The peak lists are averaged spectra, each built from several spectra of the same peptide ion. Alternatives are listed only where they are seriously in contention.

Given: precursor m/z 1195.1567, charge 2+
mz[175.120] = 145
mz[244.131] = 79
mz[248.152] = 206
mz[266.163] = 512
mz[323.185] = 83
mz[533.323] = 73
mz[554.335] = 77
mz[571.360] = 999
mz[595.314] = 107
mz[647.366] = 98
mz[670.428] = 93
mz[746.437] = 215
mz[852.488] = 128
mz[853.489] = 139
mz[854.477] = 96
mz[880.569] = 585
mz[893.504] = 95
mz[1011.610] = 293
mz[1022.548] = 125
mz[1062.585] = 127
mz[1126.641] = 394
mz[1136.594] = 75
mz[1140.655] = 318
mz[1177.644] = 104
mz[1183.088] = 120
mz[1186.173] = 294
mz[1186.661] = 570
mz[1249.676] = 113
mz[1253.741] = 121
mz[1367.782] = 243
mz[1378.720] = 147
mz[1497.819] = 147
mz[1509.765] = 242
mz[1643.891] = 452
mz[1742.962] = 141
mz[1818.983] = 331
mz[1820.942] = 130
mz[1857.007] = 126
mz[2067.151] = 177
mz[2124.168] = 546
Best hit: HKGPLNVFENIEMPLVPVLSR
Certainty: 99%
Modified residues: none
Monoisotopic mass: 2388.2988 Da
Share of listed intensity explained: 85%
Bonds covered: 15 of 20
Order not fixed by the main ion series: P4-L5, P14-L15, P17-S20
Ion assignments:
| m/z | ion |
|---|---|
| 175.120 | y1 |
| 248.152 | b2-H2O |
| 266.163 | b2 |
| 323.185 | b3 |
| 533.323 | b5 |
| 554.335 | y5-NH3 |
| 571.360 | y5 |
| 647.366 | b6 |
| 670.428 | y6 |
| 746.437 | b7 |
| 880.569 | y8 |
| 893.504 | b8 |
| 1011.610 | y9 |
| 1022.548 | b9 |
| 1062.585 | y19++ |
| 1126.641 | y20++ |
| 1136.594 | b10 |
| 1140.655 | y10 |
| 1186.661 | precursor-NH3++ |
| 1249.676 | b11 |
| 1253.741 | y11 |
| 1367.782 | y12 |
| 1378.720 | b12 |
| 1509.765 | b13 |
| 1643.891 | y14 |
| 1742.962 | y15 |
| 1818.983 | b16 |
| 1857.007 | y16 |
| 2067.151 | y18 |
| 2124.168 | y19 |

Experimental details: Source organism: Escherichia coli. MS/MS fragmentation: HCD.